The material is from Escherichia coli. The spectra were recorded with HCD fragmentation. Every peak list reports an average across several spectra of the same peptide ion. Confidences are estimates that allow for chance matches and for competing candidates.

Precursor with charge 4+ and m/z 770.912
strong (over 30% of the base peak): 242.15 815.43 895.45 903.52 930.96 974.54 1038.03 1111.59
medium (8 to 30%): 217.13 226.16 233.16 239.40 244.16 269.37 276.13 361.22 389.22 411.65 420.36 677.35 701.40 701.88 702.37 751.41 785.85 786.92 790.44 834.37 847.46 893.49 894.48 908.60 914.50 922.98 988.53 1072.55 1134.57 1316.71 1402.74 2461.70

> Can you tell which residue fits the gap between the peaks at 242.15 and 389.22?
A difference of 147.07 is observed; it matches phenylalanine (F), residue mass 147.07.

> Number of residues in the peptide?
Residue count: 30.

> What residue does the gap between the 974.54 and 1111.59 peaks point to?
With a residue mass of 137.06, histidine (H) matches the gap of 137.05.

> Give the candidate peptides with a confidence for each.
1. GALFPFLFITIAC[Carbamidomethyl]GAVSGFHALISSGTTPK (near certain, 99%)

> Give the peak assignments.
y2 +PK: 244.16
y7: 677.35
y8 +I: 790.44
y9 +L: 903.52
y10 +A: 974.54
y11 +H: 1111.59
y14 +SGF: 1402.74
y14++: 701.88
y15++ +V: 751.41
y16++ +A: 786.92
y17++ +G: 815.43
y18++ +C[Carbamidomethyl]: 895.45
y19++ +A: 930.96
y21++ +TI: 1038.03
b3 +GAL: 242.15
b4 +F: 389.22
b8: 893.49
y2-H2O: 226.16
a4: 361.22
y14++ iso1: 702.37

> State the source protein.
Pyruvate/proton symporter BtsT (btsT, P39396), residues 325 to 354.

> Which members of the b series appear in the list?
b3, b4 and b8.

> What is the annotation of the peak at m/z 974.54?
m/z 974.54 represents y10, namely the last 10 residues (ALISSGTTPK), charge 1+.

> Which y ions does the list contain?
y2, y7, y8, y9, y10, y11, y14, y15, y16, y17, y18, y19 and y21.